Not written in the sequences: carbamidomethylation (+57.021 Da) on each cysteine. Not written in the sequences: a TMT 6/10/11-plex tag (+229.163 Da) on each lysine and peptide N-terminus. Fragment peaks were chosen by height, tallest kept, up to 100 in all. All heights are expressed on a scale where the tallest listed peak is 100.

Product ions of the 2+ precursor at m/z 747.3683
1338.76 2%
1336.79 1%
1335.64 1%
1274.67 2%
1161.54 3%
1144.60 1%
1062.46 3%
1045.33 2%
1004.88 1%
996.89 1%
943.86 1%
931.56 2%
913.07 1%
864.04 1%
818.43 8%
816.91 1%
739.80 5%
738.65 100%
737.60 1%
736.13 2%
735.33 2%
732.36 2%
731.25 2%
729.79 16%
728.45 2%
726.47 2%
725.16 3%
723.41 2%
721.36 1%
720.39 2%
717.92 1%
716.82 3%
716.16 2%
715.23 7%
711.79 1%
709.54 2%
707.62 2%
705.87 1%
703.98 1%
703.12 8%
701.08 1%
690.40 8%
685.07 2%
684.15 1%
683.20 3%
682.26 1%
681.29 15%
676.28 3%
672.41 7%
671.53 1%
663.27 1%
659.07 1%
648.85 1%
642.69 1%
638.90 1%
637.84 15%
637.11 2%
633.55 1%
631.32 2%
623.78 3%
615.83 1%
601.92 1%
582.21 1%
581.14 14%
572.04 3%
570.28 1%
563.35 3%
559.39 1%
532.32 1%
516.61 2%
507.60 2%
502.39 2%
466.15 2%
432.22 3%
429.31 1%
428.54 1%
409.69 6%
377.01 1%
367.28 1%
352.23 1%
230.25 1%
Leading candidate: SDRDDLTELSN - confident, 99%
Elemental formula: C57[13C]4H101N16[15N]O26; Cleavages seen: 7 of 10; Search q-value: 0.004; Source protein: Poly [ADP-ribose] polymerase (PAPYR_5894, A0ABQ8UHS5); Position in protein: 194-204; Neutral mass: 1492.722 Da
Peak identities:
b5^2	409.69
b2	432.22
y5	563.35
b8^2	581.14
b9^2	637.84
y6	676.28
b10^2	681.29
b4	703.12
b4 M+1	703.98
precursor-H2O^2	738.65
b5	818.43
y9-NH3	1045.33
y9	1062.46
b8	1161.54

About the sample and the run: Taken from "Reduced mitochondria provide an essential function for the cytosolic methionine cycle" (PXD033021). Sample organism: Paratrimastix pyriformis. Recorded for this sample: material: cells; tmt channels: differential centrifugation subcellular fractions (LOPIT). The proteins had been digested by trypsin. Instrument used: Orbitrap Fusion. Fragmentation used: CID. Fragment tolerance: 0.5 m/z.